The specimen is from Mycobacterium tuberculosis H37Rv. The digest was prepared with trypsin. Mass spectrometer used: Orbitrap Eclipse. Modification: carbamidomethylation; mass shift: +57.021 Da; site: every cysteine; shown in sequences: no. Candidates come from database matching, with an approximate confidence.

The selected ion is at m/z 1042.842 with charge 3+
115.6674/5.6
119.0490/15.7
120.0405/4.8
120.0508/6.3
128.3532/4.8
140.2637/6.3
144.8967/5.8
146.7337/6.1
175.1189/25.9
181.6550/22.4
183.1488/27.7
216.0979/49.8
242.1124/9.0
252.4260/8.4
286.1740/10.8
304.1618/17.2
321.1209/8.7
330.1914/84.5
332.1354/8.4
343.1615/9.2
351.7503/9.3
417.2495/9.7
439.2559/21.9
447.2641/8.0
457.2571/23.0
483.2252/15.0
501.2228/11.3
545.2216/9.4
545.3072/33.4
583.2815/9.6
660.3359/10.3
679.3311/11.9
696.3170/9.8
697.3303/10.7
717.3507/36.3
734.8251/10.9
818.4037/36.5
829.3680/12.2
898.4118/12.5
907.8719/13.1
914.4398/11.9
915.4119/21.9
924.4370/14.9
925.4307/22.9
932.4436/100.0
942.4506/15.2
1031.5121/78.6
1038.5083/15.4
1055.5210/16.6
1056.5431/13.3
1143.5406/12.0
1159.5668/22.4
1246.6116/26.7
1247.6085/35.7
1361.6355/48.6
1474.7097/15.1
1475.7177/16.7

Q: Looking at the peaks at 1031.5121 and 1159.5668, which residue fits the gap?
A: The gap is 128.0547, which matches glutamine (Q), residue mass 128.0586.

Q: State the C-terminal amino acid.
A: Arginine, written R.

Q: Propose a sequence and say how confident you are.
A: TNIGDVNDIIENSGPILDSQVNTGDQIER (confidence 0.99)

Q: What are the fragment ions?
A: 932.4436 y8 | 1031.5121 y9 | 216.0979 b2 | 1361.6355 y12 | 818.4037 y7 | 717.3507 y6 | 1247.6085 y11 M+1 | 545.3072 y4 | 1246.6116 y11 | 175.1189 y1 | 925.4307 b9-NH3 | 1159.5668 y10 | 915.4119 y8-NH3 | 439.2559 internal-PILD | 304.1618 y2 | 1475.7177 y13 M+1 | 1055.5210 b10 | 1038.5083 b10-NH3 | 942.4506 b9 | 1474.7097 y13 | 483.2252 b5-H2O | 924.4370 b9-H2O | 829.3680 b8 | 914.4398 y8-H2O | 501.2228 b5 | 660.3359 y5 | 417.2495 y3 | 583.2815 b6-NH3 | 343.1615 internal-NDI | 242.1124 internal-SGP

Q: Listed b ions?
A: b2, b5, b8, b9 and b10.